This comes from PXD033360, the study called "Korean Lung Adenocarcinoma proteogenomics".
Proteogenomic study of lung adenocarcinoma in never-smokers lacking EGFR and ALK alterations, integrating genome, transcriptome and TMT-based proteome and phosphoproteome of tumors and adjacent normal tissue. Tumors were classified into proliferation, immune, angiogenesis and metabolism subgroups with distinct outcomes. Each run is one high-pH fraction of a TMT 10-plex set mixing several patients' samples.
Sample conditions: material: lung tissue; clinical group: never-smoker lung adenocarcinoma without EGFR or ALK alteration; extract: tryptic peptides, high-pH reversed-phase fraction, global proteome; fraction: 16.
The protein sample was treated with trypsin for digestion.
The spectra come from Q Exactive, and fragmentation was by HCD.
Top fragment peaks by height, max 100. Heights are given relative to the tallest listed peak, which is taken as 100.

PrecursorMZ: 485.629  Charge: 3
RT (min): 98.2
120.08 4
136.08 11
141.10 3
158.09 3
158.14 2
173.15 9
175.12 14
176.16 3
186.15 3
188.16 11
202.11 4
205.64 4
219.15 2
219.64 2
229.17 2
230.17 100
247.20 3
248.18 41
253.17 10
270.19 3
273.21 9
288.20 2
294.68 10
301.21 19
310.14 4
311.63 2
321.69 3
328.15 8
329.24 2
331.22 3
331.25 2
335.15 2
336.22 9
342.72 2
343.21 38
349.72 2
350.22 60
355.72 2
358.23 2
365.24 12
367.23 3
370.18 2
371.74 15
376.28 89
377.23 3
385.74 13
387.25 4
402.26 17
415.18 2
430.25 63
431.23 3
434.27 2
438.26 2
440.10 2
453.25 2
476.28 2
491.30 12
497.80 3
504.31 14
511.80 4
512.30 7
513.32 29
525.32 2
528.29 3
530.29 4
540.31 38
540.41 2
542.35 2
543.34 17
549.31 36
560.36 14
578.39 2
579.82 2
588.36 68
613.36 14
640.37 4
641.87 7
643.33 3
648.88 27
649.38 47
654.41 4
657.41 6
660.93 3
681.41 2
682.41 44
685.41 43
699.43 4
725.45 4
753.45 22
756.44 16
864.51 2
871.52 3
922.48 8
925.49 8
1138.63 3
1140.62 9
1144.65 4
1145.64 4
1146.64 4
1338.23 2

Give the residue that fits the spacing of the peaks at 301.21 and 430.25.
The gap is 129.04, which matches glutamate (E), residue mass 129.04.

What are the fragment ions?
- 376.28: y1
- 491.30: y2
- 588.36: y3
- 294.68: y3++
- 685.41: y4
- 343.21: y4++
- 756.44: y5
- 513.32: y7++
- 301.21: b1
- 430.25: b2
- 543.34: b3
- 699.43: b4
- 350.22: b4++
- 385.74: b5++
- 434.27: b6++
- 540.31: b8++
- 504.31: y7-H2O++
- 525.32: b3-H2O
- 682.41: b4-NH3
- 753.45: b5-NH3
- 377.23: b5-NH3++
- 273.21: a1
- 402.26: a2
- 270.19: int. LR
- 310.14: int. PPD
- 230.17: intact tag

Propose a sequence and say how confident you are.
[TMT6plex]-AELRAPPDK[TMT6plex] [very strong]

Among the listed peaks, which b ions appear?
b1, b2, b3, b4, b5, b6 and b8.

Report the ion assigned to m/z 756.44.
You are looking at y5 at m/z 756.44, which corresponds to the last 5 residues (APPDK), charge 1+.

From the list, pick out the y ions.
y1, y2, y3, y4, y5 and y7.